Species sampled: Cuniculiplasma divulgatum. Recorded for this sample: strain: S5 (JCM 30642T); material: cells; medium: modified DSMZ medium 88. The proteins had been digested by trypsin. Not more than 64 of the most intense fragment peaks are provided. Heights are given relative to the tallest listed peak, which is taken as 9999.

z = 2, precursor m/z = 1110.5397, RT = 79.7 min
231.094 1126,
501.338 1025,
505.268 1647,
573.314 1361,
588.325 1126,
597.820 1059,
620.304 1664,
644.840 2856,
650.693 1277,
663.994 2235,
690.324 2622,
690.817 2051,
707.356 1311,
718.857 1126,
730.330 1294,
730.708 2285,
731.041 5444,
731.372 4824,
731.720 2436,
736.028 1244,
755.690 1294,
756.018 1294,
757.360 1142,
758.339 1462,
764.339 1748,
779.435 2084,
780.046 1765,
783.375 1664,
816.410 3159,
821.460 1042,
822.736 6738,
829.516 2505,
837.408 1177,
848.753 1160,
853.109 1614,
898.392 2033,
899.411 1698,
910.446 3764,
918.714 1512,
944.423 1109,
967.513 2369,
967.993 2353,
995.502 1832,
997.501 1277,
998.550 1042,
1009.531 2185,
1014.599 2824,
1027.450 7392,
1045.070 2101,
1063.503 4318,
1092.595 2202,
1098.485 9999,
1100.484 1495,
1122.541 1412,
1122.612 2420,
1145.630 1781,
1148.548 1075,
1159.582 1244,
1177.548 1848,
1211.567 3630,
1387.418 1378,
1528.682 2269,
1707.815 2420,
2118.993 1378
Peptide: ETPGPVSIEVIAEDYDNMLK (90%)
Backbone bonds with an ion: 8 of 19
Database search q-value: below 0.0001
Precursor neutral mass: 2219.065 Da
Residues whose order the peaks leave open: E1-T2, P3-E9, D16-K20
Fragment annotation: 231.094: b_2, 620.304: y_5, 783.375: y_6, 898.392: y_7, 910.446: b_9, 995.502: y_18²⁺, 1009.531: b_10, 1027.450: y_8, 1098.485: y_9, 1122.612: b_11, 1211.567: y_10